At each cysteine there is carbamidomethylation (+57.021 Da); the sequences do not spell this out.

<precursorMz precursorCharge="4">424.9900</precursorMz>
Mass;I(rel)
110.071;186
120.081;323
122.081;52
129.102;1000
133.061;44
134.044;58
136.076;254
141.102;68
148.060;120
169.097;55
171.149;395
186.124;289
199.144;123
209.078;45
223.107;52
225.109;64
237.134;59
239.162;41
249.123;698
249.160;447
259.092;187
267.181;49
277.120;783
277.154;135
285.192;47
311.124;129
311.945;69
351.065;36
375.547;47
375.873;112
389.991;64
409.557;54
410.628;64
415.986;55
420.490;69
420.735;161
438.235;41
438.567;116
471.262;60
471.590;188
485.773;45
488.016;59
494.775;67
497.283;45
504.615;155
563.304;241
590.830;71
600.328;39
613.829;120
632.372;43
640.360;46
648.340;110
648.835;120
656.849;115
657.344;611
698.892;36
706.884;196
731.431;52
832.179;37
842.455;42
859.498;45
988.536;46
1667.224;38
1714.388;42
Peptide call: GKVVSTHEQVLRTKN(+0.98) (firm, 99%)
Mods: deamidation on N15; Elemental formula: C72H125N23O24; Precursor error: +2.4 ppm; Explained intensity: 36%; Protein match: Keratin, type I cytoskeletal 14 (KRT14, P02533); Location: 458-472; Protein's organism: Homo sapiens; Order taken from the database: G1-K2, L11-K14
Fragment assignments: 110.071 is imm H, 134.044 is y(1), 169.097 is b(2)-NH3, 186.124 is b(2), 237.134 is b(7)^3+, 267.181 is b(3)-H2O, 285.192 is b(3), 375.873 is y(9)^3+, 409.557 is y(10)^3+, 420.490 is prec-H2O^4+, 420.735 is prec-NH3^4+, 438.567 is y(11)^3+, 471.590 is y(12)^3+, 485.773 is y(8)-H2O^2+, 494.775 is y(8)^2+, 504.615 is y(13)^3+, 563.304 is y(9)^2+, 613.829 is y(10)^2+, 632.372 is y(5), 648.340 is y(11)-H2O^2+, 648.835 is y(11)-NH3^2+, 657.344 is y(11)^2+, 706.884 is y(12)^2+, 731.431 is y(6), 859.498 is y(7), 988.536 is y(8)

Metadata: Organism(s): Homo sapiens. How were the ions fragmented? By HCD.